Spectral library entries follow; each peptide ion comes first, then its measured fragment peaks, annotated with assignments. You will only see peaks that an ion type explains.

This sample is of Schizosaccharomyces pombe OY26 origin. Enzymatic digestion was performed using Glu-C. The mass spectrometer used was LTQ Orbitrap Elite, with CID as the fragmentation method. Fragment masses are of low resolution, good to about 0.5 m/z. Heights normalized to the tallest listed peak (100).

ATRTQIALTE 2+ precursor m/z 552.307
230.98; 9 <y2-H2O>
249.02; 50 <y2>
344.15; 17 <y3-H2O>
362.16; 13 <y3>
413.25; 12 <b4-NH3>
415.14; 17 <y4-H2O>
428.25; 12 <b8++>
430.15; 4 <b4>
433.31; 9 <y4>
478.71; 44 <b9++>
558.36; 8 <b5>
671.31; 53 <b6>
672.31; 6 <b6 isotope>
742.37; 64 <b7>
743.32; 7 <b7 isotope>
855.47; 100 <b8>
856.45; 14 <b8 isotope>
956.52; 14 <b9>
Certainty: 0.99

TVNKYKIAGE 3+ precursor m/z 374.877
129.94; 4 <y1-H2O>
147.99; 7 <y1>
173.08; 38 <a2>
187.04; 3 <y2-H2O>
201.05; 16 <b2>
204.94; 4 <y2>
340.83; 4 <y6++>
452.92; 53 <y8-H2O++>
461.89; 100 <y8++>
488.40; 18 <b9++>
502.48; 19 <y9-H2O++>
511.42; 20 <y9++>
517.29; 4 <y5>
680.33; 5 <y6>
Certainty: 0.99

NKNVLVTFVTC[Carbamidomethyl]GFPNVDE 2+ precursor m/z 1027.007
456.33; 10 <b4>
555.21; 9 <y5-H2O>
569.43; 11 <b5>
573.16; 100 <y5>
574.15; 21 <y5 isotope>
668.34; 50 <b6>
669.32; 16 <b6 isotope>
720.38; 9 <y6>
751.50; 10 <b7-H2O>
769.41; 20 <b7>
777.34; 14 <y7>
899.55; 9 <b8-NH3>
916.36; 28 <b8>
937.32; 19 <y8>
938.26; 9 <y8 isotope>
997.60; 9 <b9-H2O>
998.49; 24 <b9-NH3>
1116.61; 17 <b10>
1117.55; 10 <b10 isotope>
1137.39; 19 <y10>
1138.39; 9 <y10 isotope>
1276.57; 9 <b11>
1284.44; 17 <y11>
1285.43; 17 <y11 isotope>
1385.50; 44 <y12>
1386.51; 33 <y12 isotope>
1480.72; 82 <b13>
1481.73; 81 <b13 isotope>
1484.71; 10 <y13>
1485.72; 10 <y13 isotope>
Certainty: 0.99